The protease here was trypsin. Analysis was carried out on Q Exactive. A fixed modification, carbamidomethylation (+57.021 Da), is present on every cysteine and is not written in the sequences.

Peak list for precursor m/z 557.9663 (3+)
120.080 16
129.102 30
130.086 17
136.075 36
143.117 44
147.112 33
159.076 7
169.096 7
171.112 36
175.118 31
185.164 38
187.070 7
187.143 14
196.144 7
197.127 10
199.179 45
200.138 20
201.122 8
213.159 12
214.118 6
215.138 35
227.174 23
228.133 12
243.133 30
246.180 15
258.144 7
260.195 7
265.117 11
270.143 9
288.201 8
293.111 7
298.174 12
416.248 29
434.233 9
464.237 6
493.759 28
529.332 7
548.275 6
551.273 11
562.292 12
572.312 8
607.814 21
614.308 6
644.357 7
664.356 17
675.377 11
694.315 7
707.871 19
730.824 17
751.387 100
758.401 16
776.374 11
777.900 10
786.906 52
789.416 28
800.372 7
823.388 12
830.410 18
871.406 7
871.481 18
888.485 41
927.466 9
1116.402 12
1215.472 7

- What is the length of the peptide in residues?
  15 residues.

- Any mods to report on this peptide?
  No, none to report.

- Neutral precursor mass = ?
  In daltons, 1670.877, from (m/z − 1.00728) × 3.

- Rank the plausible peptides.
  VASSLIDRPAPNFER
Est. probability: 0.99

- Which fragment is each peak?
  - y13++, 751.387
- y14++, 786.906
- a2+, 143.117
- b2+, 171.112
- y1+, 175.118
- y8++, 493.759
- y10++, 607.814
- y12++, 707.871
- y7+, 830.410
- y11++, 664.356
- F immonium, 120.080
- y9++, 551.273
- y14-H2O++, 777.900
- b3+, 258.144
Another precursor seems to contribute: LEINDLPATK [z=2] - y1+ 147.112, b2+ 243.133, y4+ 416.248, y5+ 529.332, y6+ 644.357, y7+ 758.401, y8+ 871.481